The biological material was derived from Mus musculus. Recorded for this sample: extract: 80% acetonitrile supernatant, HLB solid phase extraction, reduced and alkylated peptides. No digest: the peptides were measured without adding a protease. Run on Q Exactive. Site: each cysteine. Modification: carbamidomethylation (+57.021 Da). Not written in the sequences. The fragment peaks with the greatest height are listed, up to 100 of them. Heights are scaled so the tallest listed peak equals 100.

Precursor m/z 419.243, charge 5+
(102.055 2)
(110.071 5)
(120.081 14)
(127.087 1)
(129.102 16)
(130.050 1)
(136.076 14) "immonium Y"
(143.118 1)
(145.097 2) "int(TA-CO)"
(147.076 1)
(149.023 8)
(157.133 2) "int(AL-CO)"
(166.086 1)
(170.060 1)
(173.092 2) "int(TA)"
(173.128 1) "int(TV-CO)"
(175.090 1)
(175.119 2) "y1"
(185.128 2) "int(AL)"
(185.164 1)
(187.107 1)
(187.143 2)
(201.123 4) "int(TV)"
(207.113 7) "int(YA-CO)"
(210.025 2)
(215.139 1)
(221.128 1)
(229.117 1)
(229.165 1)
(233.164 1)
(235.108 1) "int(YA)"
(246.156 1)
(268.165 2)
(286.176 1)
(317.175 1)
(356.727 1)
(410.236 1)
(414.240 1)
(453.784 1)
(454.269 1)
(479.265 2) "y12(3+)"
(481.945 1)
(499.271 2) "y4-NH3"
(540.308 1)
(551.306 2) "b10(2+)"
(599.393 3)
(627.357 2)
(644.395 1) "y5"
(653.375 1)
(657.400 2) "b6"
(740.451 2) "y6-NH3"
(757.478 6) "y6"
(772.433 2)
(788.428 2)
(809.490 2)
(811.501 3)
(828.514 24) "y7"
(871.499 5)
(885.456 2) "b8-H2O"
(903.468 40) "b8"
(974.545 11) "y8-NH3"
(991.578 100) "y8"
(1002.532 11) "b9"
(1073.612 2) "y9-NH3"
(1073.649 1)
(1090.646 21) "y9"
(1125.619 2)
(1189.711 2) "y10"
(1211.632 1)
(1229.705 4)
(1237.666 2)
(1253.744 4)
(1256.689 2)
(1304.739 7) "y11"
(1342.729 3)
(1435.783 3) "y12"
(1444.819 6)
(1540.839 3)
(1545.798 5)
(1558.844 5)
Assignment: RKTVTAMDVVYALKRQGR (secure)
Modifications: none | Calculated monoisotopic mass: 2091.1735 Da | Explained intensity: 67% | Order taken from the database: R1-A6, K14-G17